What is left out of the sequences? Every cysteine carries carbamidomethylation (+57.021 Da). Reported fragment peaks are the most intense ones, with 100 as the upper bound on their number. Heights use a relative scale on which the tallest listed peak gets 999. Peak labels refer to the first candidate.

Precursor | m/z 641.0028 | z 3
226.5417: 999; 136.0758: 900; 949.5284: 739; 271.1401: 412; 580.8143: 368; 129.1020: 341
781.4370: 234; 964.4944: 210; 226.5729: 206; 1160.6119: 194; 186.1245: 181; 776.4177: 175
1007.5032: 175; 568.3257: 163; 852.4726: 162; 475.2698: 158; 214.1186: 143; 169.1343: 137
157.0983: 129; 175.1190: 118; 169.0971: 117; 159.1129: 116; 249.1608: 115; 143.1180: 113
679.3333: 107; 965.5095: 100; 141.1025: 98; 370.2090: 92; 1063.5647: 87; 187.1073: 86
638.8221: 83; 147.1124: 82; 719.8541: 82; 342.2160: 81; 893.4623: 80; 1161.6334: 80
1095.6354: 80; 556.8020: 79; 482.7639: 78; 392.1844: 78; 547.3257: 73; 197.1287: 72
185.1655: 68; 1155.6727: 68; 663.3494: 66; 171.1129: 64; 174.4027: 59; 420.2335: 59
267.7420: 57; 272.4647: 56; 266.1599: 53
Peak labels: 147.1124 [y1 +K]; 420.2335 [y3 +CL]; 663.3494 [y5 +KD]; 964.4944 [y8 +GMI]; 1063.5647 [y9 +V]; 1160.6119 [y10 +P]; 580.8143 [y10^2]; 719.8541 [y12^2 +YD]; 157.0983 [b2 +GV]; 271.1401 [b3 +N]; 370.2090 [b4 +V]; 129.1020 [a2]; 342.2160 [a4]; 392.1844 [int IYD]; 136.0758 [Y immonium]
Best match: GVNVIYDPVGMIKDCLK, probability 99%
Calculated mass: 1919.9849 Da | Share of listed intensity explained: 37% | From protein: NAD-binding protein (FOMPIDRAFT_159638, S8FUZ9) | Protein positions: 211-227
Probably mixed in: GLYPANVVFFR [z=2] - 171.1129 [b2]; 175.1190 [y1]; 568.3257 [y4]; 781.4370 [y6]; 852.4726 [y7]; 949.5284 [y8]

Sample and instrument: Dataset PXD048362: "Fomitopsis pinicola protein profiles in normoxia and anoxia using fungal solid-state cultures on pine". Sampled organism(s): Fomitopsis pinicola. Proteins run briefly into SDS-PAGE, excised as a single band, trypsin digested; peptides analysed by LC-MS/MS on an Orbitrap (Q-Exactive HF / Exploris 480). Digested with trypsin. Instrument | Orbitrap Exploris 480.